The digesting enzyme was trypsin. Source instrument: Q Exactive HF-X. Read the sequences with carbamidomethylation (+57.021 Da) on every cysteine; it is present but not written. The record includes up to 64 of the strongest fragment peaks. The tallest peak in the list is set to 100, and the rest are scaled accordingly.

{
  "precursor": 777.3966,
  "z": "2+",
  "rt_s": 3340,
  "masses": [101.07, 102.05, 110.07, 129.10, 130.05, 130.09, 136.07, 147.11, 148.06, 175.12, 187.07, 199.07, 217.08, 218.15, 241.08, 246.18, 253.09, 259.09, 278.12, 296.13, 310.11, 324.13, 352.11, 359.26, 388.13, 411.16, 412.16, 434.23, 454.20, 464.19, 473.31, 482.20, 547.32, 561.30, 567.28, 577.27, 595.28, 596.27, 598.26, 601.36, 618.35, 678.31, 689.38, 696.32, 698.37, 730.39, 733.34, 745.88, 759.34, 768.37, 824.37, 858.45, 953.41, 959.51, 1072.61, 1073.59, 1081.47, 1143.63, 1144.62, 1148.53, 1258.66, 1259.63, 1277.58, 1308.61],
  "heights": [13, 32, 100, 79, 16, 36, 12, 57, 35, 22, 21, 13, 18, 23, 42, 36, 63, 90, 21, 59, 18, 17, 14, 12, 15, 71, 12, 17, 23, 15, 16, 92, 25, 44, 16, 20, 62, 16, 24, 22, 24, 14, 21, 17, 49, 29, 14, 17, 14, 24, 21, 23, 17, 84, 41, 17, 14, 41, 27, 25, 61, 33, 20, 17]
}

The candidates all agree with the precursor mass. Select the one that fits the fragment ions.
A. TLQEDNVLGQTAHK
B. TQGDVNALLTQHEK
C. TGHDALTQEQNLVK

The answer is TGHDALTQEQNLVK, option C. Matched ions (b and y): 1 for A, 1 for B and 21 for C.

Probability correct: 99%
Ion assignments: 101.07 = immonium Q, 102.05 = immonium E, 110.07 = immonium H, 129.10 = y1-H2O, 130.09 = y1-NH3, 147.11 = y1, 187.07 = internal-DA, 246.18 = y2, 253.09 = internal-HD, 278.12 = b3-H2O, 296.13 = b3, 310.11 = internal-GHD, 324.13 = internal-HDA, 359.26 = y3, 411.16 = b4, 454.20 = a5, 464.19 = b5-H2O, 473.31 = y4, 482.20 = b5, 577.27 = b6-H2O, 595.28 = b6, 598.26 = b11^2+, 601.36 = y5, 678.31 = b7-H2O, 696.32 = b7, 698.37 = y12^2+, 730.39 = y6, 824.37 = b8, 953.41 = b9, 959.51 = y8, 1072.61 = y9, 1081.47 = b10, 1143.63 = y10, 1258.66 = y11, 1308.61 = b12